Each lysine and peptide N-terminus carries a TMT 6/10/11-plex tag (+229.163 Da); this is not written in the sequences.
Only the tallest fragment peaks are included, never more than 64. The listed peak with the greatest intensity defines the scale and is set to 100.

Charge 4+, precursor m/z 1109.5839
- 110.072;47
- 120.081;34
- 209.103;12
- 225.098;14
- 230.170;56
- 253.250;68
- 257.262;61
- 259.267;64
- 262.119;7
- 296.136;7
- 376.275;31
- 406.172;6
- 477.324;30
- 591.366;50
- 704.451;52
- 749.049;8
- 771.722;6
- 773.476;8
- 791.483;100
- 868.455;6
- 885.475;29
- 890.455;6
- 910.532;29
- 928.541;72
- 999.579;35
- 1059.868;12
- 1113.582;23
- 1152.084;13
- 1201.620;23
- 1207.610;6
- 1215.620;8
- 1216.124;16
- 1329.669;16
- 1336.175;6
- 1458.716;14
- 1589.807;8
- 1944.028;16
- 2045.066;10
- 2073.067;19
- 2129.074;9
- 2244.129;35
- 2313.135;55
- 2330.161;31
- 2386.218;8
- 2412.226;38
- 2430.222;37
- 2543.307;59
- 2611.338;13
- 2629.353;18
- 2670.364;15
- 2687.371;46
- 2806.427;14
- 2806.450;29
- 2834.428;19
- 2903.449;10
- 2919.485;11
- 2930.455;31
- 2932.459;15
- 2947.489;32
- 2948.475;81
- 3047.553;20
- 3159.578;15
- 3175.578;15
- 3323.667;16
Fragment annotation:
- 376.28: y1
- 477.32: y2
- 591.37: y3
- 704.45: y4
- 791.48: y5
- 928.54: y6
- 999.58: y7
- 885.48: b6
- 1113.58: b8
- 1329.67: b10
- 1458.72: b11
- 1944.03: b13
- 2073.07: b14
- 2244.13: b16
- 2430.22: b18
- 1215.62: b18 2+
- 2543.31: b19
- 2687.37: b21
- 2834.43: b22
- 2948.48: b23
- 3047.55: b24
- 3323.67: b26
- 773.48: y5-H2O
- 910.53: y6-H2O
- 868.46: b6-NH3
- 2313.14: b17-H2O
- 2412.23: b18-H2O
- 2670.36: b21-NH3
- 2930.46: b23-H2O
- 3159.58: b25-NH3
- 2045.07: a14
- 2806.43: a22
- 209.10: AH internal
- 225.10: HS internal
- 262.12: FN internal
- 296.14: AHS internal
- 406.17: SGFN internal
- 110.07: imm H
- 120.08: imm F
- 230.17: whole tag
- 1216.12: b18 2+ 13C
Proposed peptide: RGGQQEVESEEQKEGNSVLSGFNVEFLAHSLNTK (near certain)
Precursor mass error: +0.9 ppm; Explained intensity: 72%; Bonds covered: 21 of 33; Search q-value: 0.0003; From protein: Cupin type-1 domain-containing protein (KIW84_061704, A0A9D4W4Y0); Taxon: Pisum sativum; Observed mass: 4434.306 Da

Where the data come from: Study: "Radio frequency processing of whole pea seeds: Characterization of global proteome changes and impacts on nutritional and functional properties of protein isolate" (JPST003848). The biological source of the sample is Lathyrus oleraceus subsp. oleraceus. Cleaved with trypsin. Data acquired on Q Exactive.